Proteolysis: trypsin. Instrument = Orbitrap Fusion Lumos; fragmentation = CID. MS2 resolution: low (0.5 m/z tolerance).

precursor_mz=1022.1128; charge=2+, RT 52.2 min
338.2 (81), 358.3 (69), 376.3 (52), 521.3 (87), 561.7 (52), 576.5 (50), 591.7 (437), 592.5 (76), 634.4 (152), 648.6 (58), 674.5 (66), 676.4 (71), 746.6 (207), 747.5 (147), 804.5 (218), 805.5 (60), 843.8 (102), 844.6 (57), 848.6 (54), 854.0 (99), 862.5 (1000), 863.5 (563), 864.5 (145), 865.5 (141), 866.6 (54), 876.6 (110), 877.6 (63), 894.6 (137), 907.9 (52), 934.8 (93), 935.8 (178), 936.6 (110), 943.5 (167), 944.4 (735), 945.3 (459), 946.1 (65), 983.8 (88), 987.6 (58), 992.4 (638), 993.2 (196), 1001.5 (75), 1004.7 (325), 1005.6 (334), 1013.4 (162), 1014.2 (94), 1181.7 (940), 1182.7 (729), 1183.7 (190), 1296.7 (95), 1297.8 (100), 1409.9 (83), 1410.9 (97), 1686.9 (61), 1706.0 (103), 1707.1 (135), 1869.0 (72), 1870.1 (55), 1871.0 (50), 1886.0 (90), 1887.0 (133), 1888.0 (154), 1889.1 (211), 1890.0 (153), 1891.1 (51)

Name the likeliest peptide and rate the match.
(tmt)-QYLLDK(tmt)K(tmt)EYR 99%

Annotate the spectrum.
338.2 y2
1181.7 y5
591.7 y5++
1296.7 y6
1409.9 y7
843.8 y9++
358.3 b1
521.3 b2
634.4 b3
862.5 b5
1706.0 b8
1869.0 b9
1013.4 precursor-H2O++
863.5 b5 isotope
1182.7 y5 isotope
1707.1 b8 isotope
1870.1 b9 isotope

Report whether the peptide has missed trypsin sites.
2, located after K6 and K7.

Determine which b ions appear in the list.
b1, b2, b3, b5, b8 and b9.

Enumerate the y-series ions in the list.
y2, y5, y6, y7 and y9.